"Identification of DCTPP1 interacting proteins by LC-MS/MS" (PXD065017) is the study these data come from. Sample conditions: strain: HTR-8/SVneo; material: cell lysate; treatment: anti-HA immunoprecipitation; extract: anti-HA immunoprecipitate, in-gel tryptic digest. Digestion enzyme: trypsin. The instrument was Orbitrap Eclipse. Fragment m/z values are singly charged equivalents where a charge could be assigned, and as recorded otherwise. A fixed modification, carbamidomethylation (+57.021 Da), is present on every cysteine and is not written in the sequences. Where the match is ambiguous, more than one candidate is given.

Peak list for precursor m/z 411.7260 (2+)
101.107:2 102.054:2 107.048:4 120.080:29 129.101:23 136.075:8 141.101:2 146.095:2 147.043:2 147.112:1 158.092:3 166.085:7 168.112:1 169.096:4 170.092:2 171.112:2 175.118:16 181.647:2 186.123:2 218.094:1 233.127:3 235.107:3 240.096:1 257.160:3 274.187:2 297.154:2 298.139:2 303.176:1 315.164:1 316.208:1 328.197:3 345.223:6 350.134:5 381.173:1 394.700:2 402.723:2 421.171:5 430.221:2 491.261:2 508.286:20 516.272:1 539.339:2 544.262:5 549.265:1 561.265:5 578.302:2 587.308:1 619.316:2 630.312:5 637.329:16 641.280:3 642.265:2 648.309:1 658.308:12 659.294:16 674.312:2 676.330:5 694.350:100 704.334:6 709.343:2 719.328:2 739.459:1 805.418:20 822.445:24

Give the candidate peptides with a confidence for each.
KGEYAVR, 99%

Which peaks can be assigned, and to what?
175.118: y1; 274.187: y2; 345.223: y3; 508.286: y4; 637.329: y5; 694.350: y6; 186.123: b2; 315.164: b3; 549.265: b5; 158.092: y1-NH3; 257.160: y2-NH3; 328.197: y3-NH3; 491.261: y4-NH3; 619.316: y5-H2O; 168.112: b2-H2O; 169.096: b2-NH3; 297.154: b3-H2O; 298.139: b3-NH3; 101.107: a1; 402.723: p-H2O(2+); 822.445: p; 171.112: int AV; 235.107: int YA; 350.134: int GEY; 421.171: int GEYA; 102.054: Imm-E; 136.075: Imm-Y

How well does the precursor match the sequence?
Calculated m/z 411.7271 implies an error of -2.6 ppm.